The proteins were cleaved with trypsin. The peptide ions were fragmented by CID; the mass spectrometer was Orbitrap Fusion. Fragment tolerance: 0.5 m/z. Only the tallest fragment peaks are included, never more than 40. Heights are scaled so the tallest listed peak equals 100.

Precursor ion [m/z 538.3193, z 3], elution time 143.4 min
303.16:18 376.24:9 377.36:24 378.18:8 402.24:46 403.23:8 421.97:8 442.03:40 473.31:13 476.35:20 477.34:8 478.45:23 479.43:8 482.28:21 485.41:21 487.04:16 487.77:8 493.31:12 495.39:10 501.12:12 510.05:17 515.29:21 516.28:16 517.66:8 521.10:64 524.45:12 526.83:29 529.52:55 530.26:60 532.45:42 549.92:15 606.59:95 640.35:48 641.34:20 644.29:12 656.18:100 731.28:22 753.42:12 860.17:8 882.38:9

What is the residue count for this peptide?
12 residues in total.

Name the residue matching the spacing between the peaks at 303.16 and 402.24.
That is a gap of 99.08, so it matches valine (V) (residue mass 99.07).

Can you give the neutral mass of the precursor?
Using (m/z − 1.00728) × 3, the mass is 1611.936 Da.

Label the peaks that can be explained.
303.16 = y2; 402.24 = y3; 515.29 = y4; 644.29 = y5; 731.28 = y6; 487.77 = y8++; 640.35 = b4; 753.42 = b5; 882.38 = b6; 442.03 = b6++; 485.41 = b7++; 549.92 = b8++; 606.59 = b9++; 656.18 = b10++; 421.97 = y7-H2O++; 476.35 = b7-H2O++; 532.45 = p-H2O+++; 403.23 = y3 iso1; 641.34 = b4 iso1

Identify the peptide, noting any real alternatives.
[+229.1629]-LPTVLESELVQR (prob. 0.99)

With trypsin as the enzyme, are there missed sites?
It has none.

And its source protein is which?
Rho guanine nucleotide exchange factor 18 (ARHGEF18, Q6ZSZ5), residues 980 to 991.

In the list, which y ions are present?
y2, y3, y4, y5, y6 and y8.

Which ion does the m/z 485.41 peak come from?
m/z 485.41 corresponds to b7++, i.e. the first 7 residues (LPTVLES), charge 2+.